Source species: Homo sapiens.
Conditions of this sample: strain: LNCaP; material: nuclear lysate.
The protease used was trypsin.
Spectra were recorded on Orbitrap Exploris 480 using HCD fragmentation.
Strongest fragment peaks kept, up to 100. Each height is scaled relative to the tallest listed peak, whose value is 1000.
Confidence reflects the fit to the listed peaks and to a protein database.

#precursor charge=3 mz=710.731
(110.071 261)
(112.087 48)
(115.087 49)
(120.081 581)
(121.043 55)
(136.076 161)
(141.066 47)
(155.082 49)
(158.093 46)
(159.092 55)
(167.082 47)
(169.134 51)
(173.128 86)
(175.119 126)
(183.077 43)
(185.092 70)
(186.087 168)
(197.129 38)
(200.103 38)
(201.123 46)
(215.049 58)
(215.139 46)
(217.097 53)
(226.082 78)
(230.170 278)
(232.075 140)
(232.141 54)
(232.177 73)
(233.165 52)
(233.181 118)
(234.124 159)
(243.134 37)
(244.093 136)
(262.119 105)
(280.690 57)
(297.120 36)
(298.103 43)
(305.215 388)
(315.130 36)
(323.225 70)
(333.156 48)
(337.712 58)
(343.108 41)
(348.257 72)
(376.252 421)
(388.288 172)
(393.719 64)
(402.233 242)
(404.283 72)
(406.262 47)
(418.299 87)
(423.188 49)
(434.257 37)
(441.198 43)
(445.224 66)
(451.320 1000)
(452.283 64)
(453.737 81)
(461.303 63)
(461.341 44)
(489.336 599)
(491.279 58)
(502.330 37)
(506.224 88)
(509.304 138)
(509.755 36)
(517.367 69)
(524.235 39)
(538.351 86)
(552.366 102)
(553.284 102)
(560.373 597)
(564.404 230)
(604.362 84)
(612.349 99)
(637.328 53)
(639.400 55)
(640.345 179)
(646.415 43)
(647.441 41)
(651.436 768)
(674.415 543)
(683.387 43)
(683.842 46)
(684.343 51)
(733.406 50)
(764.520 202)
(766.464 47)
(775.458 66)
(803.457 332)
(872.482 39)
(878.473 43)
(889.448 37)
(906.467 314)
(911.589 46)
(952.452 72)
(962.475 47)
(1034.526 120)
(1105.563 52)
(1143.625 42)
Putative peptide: (tmtpro)-AIANECQANFISIK(tmtpro) (prob. 0.99)
Monoisotopic mass: 2129.1800 Da; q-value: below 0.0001; Taxon: Homo sapiens; Order not shown by the fragments: none
Peaks accounted for:
m/z 120.081: imm(F)
m/z 158.093: AN-CO internal
m/z 173.128: IS-CO internal
m/z 186.087: AN internal
m/z 200.103: QA internal
m/z 201.123: IS internal
m/z 226.082: NE-H2O internal
m/z 232.075: CQ internal
m/z 234.124: NF-CO internal
m/z 244.093: NE internal
m/z 262.119: NF internal
m/z 297.120: ANE-H2O internal
m/z 305.215: whole tag
m/z 315.130: ANE internal
m/z 333.156: ANF internal
m/z 348.257: a1
m/z 376.252: b1
m/z 451.320: y1
m/z 461.341: a2
m/z 489.336: b2
m/z 560.373: b3
m/z 564.404: y2
m/z 651.436: y3
m/z 674.415: b4
m/z 764.520: y4
m/z 775.458: a5
m/z 803.457: b5
m/z 878.473: a6
m/z 889.448: b6-NH3
m/z 906.467: b6
m/z 911.589: y5
m/z 1034.526: b7
m/z 1105.563: b8